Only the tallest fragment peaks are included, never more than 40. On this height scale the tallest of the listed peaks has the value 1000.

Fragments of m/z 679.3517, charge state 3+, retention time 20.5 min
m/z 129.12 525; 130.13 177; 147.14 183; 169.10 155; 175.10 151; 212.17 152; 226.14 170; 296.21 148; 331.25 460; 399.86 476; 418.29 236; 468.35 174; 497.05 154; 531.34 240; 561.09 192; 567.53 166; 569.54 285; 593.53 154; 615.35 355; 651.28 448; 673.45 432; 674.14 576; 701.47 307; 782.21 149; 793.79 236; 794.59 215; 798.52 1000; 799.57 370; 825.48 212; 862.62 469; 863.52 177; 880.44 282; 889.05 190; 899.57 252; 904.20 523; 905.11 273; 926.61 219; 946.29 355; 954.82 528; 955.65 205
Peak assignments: 147.14 (y1), 793.79 (y15++), 904.20 (y17++), 954.82 (y18++), 889.05 (b17++), 129.12 (y1-H2O), 212.17 (b2-H2O), 673.45 (parent-H2O+++)
Leading candidate: KTGYGELNGNAGEREISLK (good, 90%)
Modified residues: none
Mass error: -0.1 ppm
Share of listed intensity explained: 23%
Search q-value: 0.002
Source protein: FMR1-interacting protein NUFIP2 (NUFIP2, Q7Z417)
Measured neutral mass: 2035.033 Da
Order taken from the database: G3-Y4, G5-S17

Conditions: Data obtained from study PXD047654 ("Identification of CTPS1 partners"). The sample originates from Homo sapiens. Recorded for this sample: strain: HEK293T; material: cells; extract: GFP-Trap immunoprecipitate, on-bead tryptic digest. Peptides were generated by digestion with trypsin. MS/MS on Orbitrap Fusion, fragmentation by HCD. Fragment tolerance: 0.5 m/z.